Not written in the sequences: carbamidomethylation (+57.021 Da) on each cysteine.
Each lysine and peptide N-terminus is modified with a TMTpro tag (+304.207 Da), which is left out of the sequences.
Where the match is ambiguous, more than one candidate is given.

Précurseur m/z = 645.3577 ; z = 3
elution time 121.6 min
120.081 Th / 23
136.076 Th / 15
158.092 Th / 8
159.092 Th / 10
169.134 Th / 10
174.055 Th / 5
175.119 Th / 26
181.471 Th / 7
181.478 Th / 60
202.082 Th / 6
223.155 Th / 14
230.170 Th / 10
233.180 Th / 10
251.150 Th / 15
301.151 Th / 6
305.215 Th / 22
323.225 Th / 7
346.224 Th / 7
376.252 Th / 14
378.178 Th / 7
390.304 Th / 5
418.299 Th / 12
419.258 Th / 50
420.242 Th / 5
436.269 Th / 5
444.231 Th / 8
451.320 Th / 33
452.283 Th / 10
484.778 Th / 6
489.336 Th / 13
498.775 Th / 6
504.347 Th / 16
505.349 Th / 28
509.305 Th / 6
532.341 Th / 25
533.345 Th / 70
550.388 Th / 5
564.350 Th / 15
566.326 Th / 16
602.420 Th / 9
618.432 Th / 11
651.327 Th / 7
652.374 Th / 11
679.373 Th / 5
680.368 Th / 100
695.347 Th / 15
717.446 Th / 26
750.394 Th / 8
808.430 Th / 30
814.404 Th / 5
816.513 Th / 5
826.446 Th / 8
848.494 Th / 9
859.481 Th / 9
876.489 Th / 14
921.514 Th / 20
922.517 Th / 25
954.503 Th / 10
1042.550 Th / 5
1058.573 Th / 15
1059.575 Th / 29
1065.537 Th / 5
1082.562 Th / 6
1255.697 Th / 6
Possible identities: {"FGGNPVHLISNVYGR": "99%"}
Modifications: only the fixed ones
Monoisotopic mass: 1933.0495 Da
Error: +0.9 ppm
Share of listed intensity explained: 35%
Taxon: Mus musculus
Neutral mass: 1933.051 Da
Order taken from the database: P5-V6, S10-G14
Annotation:
y1: 175.119
y6: 695.347
y7: 808.430
y8: 921.514
y9: 1058.573
b1: 452.283
b2: 509.305
b3: 566.326
b4: 680.368
b6: 876.489
y1-17: 158.092
y3-17: 378.178
a4: 652.374
a6: 848.494
SNV internal: 301.151
imm(F): 120.081
imm(Y): 136.076
cleaved tag: 305.215
Apparently also in the isolation window: AILDHQQFDYIIR (3+), giving b2 489.336, y4 564.350, b3 602.420, y5 679.373, b4 717.446, y6 826.446, y7 954.503, y8 1082.562

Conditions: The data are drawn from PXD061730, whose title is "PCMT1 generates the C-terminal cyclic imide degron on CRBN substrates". Organisms in this study: Homo sapiens and Mus musculus. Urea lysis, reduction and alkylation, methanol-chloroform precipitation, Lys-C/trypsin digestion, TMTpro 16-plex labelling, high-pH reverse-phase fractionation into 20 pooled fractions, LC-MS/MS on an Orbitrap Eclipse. The sample: run type: fraction series; material: hippocampus; tmt channels: wild type and Crbn knockout mice (4 each); fraction: 14. Digestion: trypsin. Measured on Orbitrap Eclipse (HCD).